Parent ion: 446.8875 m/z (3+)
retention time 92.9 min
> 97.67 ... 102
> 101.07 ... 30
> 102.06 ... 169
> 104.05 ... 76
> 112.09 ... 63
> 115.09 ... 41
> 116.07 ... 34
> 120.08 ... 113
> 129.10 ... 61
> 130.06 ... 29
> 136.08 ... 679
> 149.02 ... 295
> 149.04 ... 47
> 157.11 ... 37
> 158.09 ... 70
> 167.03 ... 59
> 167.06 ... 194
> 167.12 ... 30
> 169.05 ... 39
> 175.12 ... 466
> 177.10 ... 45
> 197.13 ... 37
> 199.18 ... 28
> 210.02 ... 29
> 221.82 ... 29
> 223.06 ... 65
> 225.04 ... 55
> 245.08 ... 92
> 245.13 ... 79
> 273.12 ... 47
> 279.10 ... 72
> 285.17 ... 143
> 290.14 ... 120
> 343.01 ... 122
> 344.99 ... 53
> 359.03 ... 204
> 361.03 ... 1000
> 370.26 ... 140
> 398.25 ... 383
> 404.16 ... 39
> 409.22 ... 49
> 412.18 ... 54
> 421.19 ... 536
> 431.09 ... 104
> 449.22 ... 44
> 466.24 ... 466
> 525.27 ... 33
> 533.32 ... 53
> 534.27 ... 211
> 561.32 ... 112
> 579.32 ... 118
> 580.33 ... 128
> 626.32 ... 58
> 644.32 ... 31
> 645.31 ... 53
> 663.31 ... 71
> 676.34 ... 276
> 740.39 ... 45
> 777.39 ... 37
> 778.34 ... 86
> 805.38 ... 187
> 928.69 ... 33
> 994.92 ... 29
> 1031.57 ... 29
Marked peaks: 136.08 = imm(Y), 421.19 = y3, 175.12 = y1, 398.25 = b3, 676.34 = b5, 534.27 = y4, 805.38 = b6, 102.06 = imm(E), 285.17 = b2, 370.26 = a3, 290.14 = y2, 561.32 = b4, 245.08 = int. DE, 778.34 = y6, 104.05 = imm(M), 279.10 = int. YD, 663.31 = y5, 158.09 = y1-NH3, 112.09 = imm(R-NH3), 533.32 = a4, 273.12 = y2-NH3, 404.16 = y3-NH3, 777.39 = a6, 157.11 = y1-H2O, 101.07 = imm(Q)
Candidate: RQLYDELMDR
Assignment confidence: very strong, 99%
Elemental formula: C56H91N17O19S
Error: +0.7 ppm
Bonds covered: 8 of 9
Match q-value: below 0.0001
Species: Leishmania tarentolae
Observed mass: 1337.641 Da
Residues whose order the peaks leave open: R1-Q2
Probable second peptide in the scan: EGKDITLIGFSR/3 at m/z 445.91, with 409.22 = y3, 466.24 = y4, 579.32 = y5, 644.32 = b6

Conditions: The study covers Leishmania tarentolae and Trypanosoma cruzi cruzi. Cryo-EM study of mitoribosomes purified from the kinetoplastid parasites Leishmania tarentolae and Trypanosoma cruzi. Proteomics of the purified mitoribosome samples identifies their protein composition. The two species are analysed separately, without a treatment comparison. Digestion was done with trypsin. Acquisition was done on Q Exactive.